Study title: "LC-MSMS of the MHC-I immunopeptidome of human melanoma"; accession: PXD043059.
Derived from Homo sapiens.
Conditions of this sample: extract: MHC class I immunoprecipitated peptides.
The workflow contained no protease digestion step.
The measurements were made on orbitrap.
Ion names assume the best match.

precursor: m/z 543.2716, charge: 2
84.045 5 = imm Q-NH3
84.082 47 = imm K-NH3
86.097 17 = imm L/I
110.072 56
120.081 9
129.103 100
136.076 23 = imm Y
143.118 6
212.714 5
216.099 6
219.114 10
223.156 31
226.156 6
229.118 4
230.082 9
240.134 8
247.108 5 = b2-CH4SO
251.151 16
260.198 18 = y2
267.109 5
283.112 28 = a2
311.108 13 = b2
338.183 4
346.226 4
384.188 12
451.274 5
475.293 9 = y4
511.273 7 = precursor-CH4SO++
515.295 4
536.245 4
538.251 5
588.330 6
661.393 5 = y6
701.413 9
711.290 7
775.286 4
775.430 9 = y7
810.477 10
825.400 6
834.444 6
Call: M(+15.99)YNSVSQKL
ID confidence: near certain, 99%
Mods: oxidation on M1; Molecular formula: C46H76N12O16S; Calculated monoisotopic mass: 1084.5223 Da; Matched intensity: 34%; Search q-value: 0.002; From protein: Cap-specific mRNA (nucleoside-2'-O-)-methyltransferase 1 (CMTR1, Q8N1G2); Measured neutral mass: 1084.529 Da; Residues whose order the peaks leave open: M1-Y2, S4-V5, S6-Q7, K8-L9